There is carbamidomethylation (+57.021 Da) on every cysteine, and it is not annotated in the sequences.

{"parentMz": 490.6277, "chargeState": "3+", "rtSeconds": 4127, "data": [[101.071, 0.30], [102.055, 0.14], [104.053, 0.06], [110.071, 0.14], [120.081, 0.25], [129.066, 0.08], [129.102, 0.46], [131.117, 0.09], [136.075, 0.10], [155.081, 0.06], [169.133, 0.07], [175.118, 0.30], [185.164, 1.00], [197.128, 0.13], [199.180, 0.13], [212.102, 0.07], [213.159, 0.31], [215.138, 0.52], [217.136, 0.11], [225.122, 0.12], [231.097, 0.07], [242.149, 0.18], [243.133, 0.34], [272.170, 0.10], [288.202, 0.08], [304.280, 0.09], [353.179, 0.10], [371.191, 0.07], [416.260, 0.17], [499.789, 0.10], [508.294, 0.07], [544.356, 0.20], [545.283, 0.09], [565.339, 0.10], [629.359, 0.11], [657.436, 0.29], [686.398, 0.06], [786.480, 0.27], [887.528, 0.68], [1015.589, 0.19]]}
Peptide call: VLELQTELKQLR
How sure: 99%
Calculated monoisotopic mass: 1468.8613 Da
Precursor mass error: -0.0 ppm
Matched intensity: 71%
Backbone bonds with an ion: 9 of 11
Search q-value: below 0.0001
Measured neutral mass: 1468.861 Da
Residues the ladder does not order: V1-L2, E3-L4
Peak labels: Q immonium = 101.071; E immonium = 102.055; y1 = 175.118; a2 = 185.164; b2 = 213.159; LE-CO internal = 215.138; LE-H2O internal = 225.122; TE internal = 231.097; LQ internal = 242.149; LE internal = 243.133; y2 = 288.202; ELQ-H2O internal = 353.179; ELQ internal = 371.191; y3 = 416.260; y8^2 = 508.294; y4 = 544.356; y10^2 = 629.359; y5 = 657.436; y6 = 786.480; y7 = 887.528; y8 = 1015.589

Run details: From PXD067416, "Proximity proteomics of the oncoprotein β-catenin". The biological source of the sample is Homo sapiens. Sample details: strain: HEK293T; material: cells, streptavidin pull-down of biotinylated proteins; treatment: biotin; dose: 500 µM biotin; time: 3 h biotin labelling; medium: DMEM with 10% fetal bovine serum. Digestion: trypsin. Instrument: LTQ Orbitrap Velos (fragmentation by HCD).